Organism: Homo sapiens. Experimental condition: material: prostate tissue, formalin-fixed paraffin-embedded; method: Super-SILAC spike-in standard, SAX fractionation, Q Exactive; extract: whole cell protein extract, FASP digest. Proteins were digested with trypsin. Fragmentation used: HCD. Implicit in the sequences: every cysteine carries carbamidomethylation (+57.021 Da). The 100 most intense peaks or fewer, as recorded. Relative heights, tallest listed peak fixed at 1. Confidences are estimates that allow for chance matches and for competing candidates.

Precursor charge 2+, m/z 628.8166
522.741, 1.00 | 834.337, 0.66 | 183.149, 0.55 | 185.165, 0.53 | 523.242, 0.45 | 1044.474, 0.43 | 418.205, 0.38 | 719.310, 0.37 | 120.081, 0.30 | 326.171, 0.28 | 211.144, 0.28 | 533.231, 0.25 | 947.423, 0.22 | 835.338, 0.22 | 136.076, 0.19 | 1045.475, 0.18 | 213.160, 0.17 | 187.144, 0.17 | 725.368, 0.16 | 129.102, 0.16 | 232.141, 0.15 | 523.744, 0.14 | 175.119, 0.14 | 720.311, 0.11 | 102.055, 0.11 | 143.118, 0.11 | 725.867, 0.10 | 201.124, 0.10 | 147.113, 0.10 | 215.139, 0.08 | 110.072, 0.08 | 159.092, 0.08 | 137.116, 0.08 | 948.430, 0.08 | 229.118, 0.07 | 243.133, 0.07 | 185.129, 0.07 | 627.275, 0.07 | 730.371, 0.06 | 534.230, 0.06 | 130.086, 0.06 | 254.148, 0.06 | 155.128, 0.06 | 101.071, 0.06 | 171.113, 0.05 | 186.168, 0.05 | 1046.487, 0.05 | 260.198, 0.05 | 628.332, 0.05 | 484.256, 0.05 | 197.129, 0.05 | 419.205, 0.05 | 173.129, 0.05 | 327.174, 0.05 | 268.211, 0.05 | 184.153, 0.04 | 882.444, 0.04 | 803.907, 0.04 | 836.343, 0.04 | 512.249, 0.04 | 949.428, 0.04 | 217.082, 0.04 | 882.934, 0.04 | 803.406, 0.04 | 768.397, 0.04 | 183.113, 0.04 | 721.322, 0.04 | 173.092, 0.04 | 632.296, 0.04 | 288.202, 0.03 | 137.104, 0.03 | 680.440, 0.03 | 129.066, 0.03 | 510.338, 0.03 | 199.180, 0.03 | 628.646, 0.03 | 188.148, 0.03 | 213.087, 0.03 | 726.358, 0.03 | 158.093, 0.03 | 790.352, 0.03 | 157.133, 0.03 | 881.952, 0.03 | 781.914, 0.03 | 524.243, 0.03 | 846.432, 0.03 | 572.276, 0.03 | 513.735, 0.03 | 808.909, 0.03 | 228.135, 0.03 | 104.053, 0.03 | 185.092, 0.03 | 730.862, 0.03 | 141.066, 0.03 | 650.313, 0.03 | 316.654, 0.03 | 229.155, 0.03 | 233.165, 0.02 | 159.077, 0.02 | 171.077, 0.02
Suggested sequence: IVPLDWN(deam)GEGR, 0.99
Monoisotopic mass: 1255.6197 Da
Precursor error: -0.8 ppm
Explained intensity: 69%
From protein: Contactin-associated protein-like 2 (CNTNAP2, Q9UHC6)
Taxon: Homo sapiens
Measured neutral mass: 1255.619 Da
Peaks accounted for:
y9^2+	522.74
y7	834.34
internal PL-28	183.15
a2	185.17
y9^2+ iso1	523.24
y9	1044.47
y4	418.21
y6	719.31
internal PLD	326.17
internal PL	211.14
y5	533.23
y8	947.42
y7 iso1	835.34
y9 iso1	1045.48
b2	213.16
y2	232.14
y9^2+ iso2	523.74
y1	175.12
y6 iso1	720.31
imm E	102.06
internal LD-28	201.12
imm W	159.09
y8 iso1	948.43
internal LD	229.12
internal PLDWN(deam)	627.28
y5 iso1	534.23
a2 iso1	186.17
y9 iso2	1046.49
internal VP	197.13
y4 iso1	419.21
internal PLD iso1	327.17
internal PL-28 iso1	184.15
y7 iso2	836.34
internal PLDW	512.25
y8 iso2	949.43
y1-17	158.09
y9^2+ iso3	524.24
y10^2+	572.28
y9-18^2+	513.74